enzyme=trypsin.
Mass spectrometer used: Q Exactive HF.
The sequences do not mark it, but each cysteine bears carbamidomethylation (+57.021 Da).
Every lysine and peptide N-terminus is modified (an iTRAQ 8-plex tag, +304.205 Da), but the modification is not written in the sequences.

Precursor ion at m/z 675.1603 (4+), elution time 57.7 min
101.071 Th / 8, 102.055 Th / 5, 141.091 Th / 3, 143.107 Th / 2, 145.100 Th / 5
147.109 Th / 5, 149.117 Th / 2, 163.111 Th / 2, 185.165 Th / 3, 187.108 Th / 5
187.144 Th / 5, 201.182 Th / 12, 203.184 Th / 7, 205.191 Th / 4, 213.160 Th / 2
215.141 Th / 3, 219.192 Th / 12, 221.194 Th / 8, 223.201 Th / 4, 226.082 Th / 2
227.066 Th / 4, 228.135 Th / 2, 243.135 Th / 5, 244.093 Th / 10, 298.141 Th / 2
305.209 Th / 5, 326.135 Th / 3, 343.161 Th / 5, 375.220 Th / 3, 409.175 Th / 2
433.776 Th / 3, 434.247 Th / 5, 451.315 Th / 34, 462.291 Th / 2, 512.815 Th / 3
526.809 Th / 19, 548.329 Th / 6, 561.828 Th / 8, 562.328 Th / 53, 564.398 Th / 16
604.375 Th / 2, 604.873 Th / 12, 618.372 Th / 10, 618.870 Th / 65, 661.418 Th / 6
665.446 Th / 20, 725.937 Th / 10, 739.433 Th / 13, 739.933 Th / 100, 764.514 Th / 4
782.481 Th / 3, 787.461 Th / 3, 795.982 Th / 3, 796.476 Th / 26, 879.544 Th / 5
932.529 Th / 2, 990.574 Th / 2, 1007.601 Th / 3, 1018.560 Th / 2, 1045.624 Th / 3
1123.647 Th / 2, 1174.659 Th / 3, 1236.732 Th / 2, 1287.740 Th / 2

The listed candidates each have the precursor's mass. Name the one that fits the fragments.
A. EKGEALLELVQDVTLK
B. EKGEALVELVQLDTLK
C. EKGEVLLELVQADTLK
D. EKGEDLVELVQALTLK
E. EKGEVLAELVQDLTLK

It's A: EKGEALLELVQDVTLK.

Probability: 99%
Marked peaks: {"imm Q": 101.071, "imm E": 102.055, "LV-CO internal": 185.165, "LV internal": 213.160, "VQ internal": 228.135, "LE internal": 243.135, "QD internal": 244.093, "intact tag": 305.209, "VQD internal": 343.161, "b(2)++": 433.776, "b(1)+": 434.247, "y(1)+": 451.315, "b(3)++": 462.291, "b(4)++": 526.809, "b(5)++": 562.328, "y(2)+": 564.398, "b(6)++": 618.870, "y(3)+": 665.446, "b(8)++": 739.933, "y(4)+": 764.514, "b(9)-H2O++": 787.461, "b(9)++": 796.476, "y(5)+": 879.544, "y(6)-NH3+": 990.574, "y(6)+": 1007.601, "b(5)+": 1123.647, "b(6)+": 1236.732}